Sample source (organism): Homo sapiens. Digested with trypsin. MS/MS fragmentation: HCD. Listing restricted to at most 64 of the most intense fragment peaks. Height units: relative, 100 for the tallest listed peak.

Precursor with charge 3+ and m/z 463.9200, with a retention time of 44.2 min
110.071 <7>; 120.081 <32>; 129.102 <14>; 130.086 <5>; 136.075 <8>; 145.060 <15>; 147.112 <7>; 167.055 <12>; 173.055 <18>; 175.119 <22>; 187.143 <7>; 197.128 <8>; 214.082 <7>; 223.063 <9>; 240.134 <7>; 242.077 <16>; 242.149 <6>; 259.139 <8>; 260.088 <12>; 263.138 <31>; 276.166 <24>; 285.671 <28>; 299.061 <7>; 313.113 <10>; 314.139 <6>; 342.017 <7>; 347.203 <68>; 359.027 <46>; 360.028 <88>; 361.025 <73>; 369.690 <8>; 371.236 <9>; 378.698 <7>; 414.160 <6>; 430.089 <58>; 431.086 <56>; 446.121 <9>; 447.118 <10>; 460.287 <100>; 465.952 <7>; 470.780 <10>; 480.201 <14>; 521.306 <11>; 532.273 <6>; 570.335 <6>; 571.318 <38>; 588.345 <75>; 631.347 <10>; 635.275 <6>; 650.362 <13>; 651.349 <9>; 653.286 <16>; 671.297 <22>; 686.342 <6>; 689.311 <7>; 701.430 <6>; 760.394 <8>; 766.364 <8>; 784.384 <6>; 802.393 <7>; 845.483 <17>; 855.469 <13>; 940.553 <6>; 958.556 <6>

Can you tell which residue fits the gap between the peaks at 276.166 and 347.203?
With a residue mass of 71.037, alanine (A) matches the gap of 71.037.

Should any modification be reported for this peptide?
The answer is no.

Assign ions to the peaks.
y1 175.119
y2 276.166
y3 347.203
y4 460.287
y5 588.345
y6 701.430
y8 845.483
b2 173.055
b3 260.088
b8 689.311
b9 802.393
y2-NH3 259.139
y5-H2O 570.335
y5-NH3 571.318
y5-H2O(2+) 285.671
y9-H2O 940.553
y9-H2O(2+) 470.780
y10-H2O(2+) 521.306
b3-H2O 242.077
b4-H2O 313.113
b5-H2O 414.160
b8-H2O 671.297
b9-H2O 784.384
a2 145.060
int IQ 242.149

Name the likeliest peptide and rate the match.
DGSATLSGIQLATR
Posterior probability: 90%

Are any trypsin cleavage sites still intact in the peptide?
None.

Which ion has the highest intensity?
The annotation at m/z 460.287 is y4, which stands for the last 4 residues (LATR), charge 1+.

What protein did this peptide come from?
Early estrogen-induced gene 1 protein (EEIG1, Q5T9C2), residues 357 to 370.